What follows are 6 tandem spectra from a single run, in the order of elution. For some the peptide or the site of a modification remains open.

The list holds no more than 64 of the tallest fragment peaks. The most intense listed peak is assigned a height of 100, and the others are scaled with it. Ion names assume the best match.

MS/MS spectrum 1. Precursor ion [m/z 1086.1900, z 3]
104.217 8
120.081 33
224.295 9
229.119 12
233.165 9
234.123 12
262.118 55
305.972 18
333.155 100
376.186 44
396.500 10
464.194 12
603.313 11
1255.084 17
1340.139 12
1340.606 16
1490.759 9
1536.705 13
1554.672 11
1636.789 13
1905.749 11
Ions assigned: 603.313: y5; 1536.705: y13; 262.118: b2; 333.155: b3; 464.194: b4; 234.123: a2; 120.081: Imm-F
Candidates:
- NFAMIGLGC[Carbamidomethyl]GEGGEIIVTDMDTIEKSNLNR selected as M+2 - very low
- NFAMIGLGC[Carbamidomethyl]GEGGEIIVTDMDTIEKSNLN[Deamidated]R selected as M+1 - very low
- NFAMIGLGC[Carbamidomethyl]GEGGEIIVTDMDTIEKSN[Deamidated]LNR selected as M+1 - very low
Either deamidation, or the instrument picked a heavier isotope.

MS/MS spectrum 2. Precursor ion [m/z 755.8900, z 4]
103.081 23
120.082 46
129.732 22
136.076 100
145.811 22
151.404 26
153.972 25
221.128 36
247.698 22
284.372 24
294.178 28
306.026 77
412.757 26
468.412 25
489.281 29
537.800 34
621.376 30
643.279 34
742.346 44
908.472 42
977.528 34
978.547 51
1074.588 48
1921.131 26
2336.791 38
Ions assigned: 294.178: y2; 908.472: y15^2; 643.279: b6; 742.346: b7; 120.082: Imm-F; 136.076: Imm-Y
Candidates:
- HYAGDVVYSVIGFIDKNKDTLFQDFK selected as M+1 - low

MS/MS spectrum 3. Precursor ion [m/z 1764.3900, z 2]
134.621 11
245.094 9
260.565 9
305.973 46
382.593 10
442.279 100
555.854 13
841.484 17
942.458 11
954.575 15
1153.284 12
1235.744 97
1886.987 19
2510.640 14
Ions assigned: 442.279: y4; 841.484: y8; 954.575: y9; 1235.744: y12; 1886.987: y17; 942.458: b9
Candidates:
- AVENTVQEAVGQDEAVYMEEVPLALTAQVPGLR selected as M+1 - low

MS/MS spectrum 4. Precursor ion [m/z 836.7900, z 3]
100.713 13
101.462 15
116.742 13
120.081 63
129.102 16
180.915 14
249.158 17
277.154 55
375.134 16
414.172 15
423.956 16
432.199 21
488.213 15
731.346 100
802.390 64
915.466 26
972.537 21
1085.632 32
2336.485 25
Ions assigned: 432.199: y3; 731.346: y6; 802.390: y7; 915.466: y8; 277.154: b2; 249.158: a2; 120.081: Imm-F
Candidates:
- LYLPKETC[Carbamidomethyl]LITFLLAGIEC[Carbamidomethyl]PR selected as M+1 - high
Molecular formula: C115H187N27O31S2
Stretches of unproven order: L1-Y2, L3-L13, G16-E18, C19-R21

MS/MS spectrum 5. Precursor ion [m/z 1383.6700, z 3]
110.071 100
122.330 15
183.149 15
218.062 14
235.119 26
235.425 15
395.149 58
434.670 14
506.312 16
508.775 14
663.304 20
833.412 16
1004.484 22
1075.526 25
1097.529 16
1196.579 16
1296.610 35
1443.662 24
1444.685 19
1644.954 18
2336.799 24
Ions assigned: 663.304: y6; 833.412: y8; 1097.529: y10; 1296.610: y12; 1443.662: y13; 1196.579: y22^2; 395.149: b3; 235.119: PH internal; 110.071: Imm-H
Candidates:
- C[Carbamidomethyl]PHPLTFDVNNPLHLDYVMAAANLFAQTYGLTGSQDR selected as M+2 - low
- C[Carbamidomethyl]PHPLTFDVN[Deamidated]NPLHLDYVMAAANLFAQTYGLTGSQDR selected as M+1 - very low
Either deamidation, or the instrument picked a heavier isotope.

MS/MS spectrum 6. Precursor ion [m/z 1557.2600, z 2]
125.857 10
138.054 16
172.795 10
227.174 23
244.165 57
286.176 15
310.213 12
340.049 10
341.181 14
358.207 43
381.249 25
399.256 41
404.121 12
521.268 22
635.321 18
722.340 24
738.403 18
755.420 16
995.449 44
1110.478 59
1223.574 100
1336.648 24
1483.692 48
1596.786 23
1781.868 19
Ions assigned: 244.165: y2; 358.207: y3; 521.268: y4; 635.321: y5; 722.340: y6; 995.449: y8; 1110.478: y9; 1223.574: y10; 1336.648: y11; 1483.692: y12; 1596.786: y13; 1781.868: y15; 227.174: b2; 399.256: b4; 755.420: b7; 341.181: y3-NH3; 310.213: b3-H2O; 381.249: b4-H2O; 738.403: b7-NH3; 286.176: LTA internal; 404.121: NEC[Carbamidomethyl] internal
Candidates:
- LLTALNEC[Carbamidomethyl]TEWGQIFILDC[Carbamidomethyl]LSNYNPK selected as M+1 - very high
Molecular formula: C139H214N34O43S2
Stretches of unproven order: T3-A4, L5-E7, C8-W11, G12-Q13, C19-L20, P25-K26

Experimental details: Sample organism: Homo sapiens. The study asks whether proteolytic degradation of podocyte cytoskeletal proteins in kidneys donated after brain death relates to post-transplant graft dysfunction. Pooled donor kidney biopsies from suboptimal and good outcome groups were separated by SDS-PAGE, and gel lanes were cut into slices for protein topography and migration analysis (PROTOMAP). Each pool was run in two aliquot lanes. Conditions of this sample: run type: fraction series; material: kidney cortex biopsy, pooled; fraction: gel slice 07. Cleavage enzyme: trypsin. Spectra from Q Exactive HF.